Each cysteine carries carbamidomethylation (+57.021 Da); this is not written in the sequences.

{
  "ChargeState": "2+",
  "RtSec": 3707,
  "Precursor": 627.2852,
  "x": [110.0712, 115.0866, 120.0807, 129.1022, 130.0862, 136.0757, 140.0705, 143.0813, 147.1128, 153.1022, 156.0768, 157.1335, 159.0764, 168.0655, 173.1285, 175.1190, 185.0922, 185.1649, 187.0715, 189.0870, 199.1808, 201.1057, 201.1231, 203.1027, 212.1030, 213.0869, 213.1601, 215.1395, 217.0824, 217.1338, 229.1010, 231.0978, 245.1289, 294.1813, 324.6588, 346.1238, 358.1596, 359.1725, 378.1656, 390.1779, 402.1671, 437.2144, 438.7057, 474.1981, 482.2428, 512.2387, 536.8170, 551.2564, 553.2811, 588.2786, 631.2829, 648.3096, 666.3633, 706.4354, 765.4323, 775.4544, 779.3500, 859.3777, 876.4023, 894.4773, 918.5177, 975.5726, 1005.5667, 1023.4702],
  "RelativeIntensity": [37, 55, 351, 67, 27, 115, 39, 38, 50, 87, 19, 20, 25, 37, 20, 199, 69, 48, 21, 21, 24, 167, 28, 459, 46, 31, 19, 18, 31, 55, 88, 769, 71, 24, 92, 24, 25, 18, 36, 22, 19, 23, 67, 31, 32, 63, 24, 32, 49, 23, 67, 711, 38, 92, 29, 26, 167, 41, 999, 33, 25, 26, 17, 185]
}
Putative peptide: TEFPMPNFDR [high]
Modified residues: none
Elemental formula: C56H80N14O17S
Theoretical neutral mass: 1252.5547 Da
Mass error: +0.9 ppm
Intensity explained: 77%
Bond coverage: 7 of 9
Order not fixed by the main ion series: T1-E2, F8-D9
Fragment ions:
120.08 → imm F
175.12 → y1
201.11 → int PM-28
203.10 → a2
212.10 → int PN
213.09 → b2-18
217.13 → int FP-28
229.10 → int PM
231.10 → b2
245.13 → int FP
324.66 → y5^2
359.17 → int PNF
378.17 → b3
390.18 → y6^2
437.21 → y3
438.71 → y7^2
474.20 → int PNFD
512.24 → y8^2
551.26 → y4
631.28 → y5-17
648.31 → y5
779.35 → y6
859.38 → y7-17
876.40 → y7
1023.47 → y8
Further peaks fit a co-eluting peptide: AASEEVIAGMFK [z=2] - b2 143.08, y1 147.11, y2 294.18, y4 482.24, y5 553.28, y6 666.36, y7 765.43, y8 894.48

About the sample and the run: Digestion was done with trypsin. Recorded with HCD fragmentation (instrument: Orbitrap Exploris 480).